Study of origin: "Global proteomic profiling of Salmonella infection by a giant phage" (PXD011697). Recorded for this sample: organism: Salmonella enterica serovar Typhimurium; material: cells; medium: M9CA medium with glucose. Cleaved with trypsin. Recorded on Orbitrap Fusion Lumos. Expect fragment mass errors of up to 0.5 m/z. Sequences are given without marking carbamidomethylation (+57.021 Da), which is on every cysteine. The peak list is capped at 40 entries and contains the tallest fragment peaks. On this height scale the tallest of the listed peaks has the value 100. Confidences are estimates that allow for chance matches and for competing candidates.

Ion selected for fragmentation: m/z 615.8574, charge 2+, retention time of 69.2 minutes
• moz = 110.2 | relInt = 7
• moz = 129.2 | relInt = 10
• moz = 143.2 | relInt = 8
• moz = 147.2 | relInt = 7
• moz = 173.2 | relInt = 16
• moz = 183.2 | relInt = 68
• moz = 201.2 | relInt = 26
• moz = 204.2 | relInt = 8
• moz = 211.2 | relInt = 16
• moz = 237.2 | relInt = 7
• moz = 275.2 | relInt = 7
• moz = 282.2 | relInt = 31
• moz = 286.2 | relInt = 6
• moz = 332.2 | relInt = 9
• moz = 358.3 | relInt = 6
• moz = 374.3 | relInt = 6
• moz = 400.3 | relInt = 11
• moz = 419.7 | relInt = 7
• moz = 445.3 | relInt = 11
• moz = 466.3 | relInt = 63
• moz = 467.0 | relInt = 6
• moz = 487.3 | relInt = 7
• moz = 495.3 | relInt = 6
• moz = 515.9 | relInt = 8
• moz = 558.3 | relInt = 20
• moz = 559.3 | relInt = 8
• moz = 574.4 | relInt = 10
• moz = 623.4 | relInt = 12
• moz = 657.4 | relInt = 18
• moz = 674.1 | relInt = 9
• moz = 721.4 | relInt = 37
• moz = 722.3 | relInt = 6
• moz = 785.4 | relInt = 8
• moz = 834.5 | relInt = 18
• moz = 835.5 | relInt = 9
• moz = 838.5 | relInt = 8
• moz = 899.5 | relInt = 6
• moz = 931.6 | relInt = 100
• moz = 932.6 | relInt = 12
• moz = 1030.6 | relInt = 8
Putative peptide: VTVPLFEAVQK (firm, 99%)
Precursor error: -1.4 ppm | Matched intensity: 73% | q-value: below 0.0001 | Precursor neutral mass: 1229.700 Da | Order not fixed by the main ion series: V1-T2
Fragment annotation:
129.2 y1-H2O
147.2 y1
173.2 a2
183.2 b2-H2O
201.2 b2
275.2 y2
282.2 b3-H2O
374.3 y3
445.3 y4
466.3 y8(2+)
515.9 y9(2+)
574.4 y5
657.4 b6
721.4 y6
722.3 y6 M+1
834.5 y7
835.5 y7 M+1
931.6 y8
932.6 y8 M+1
1030.6 y9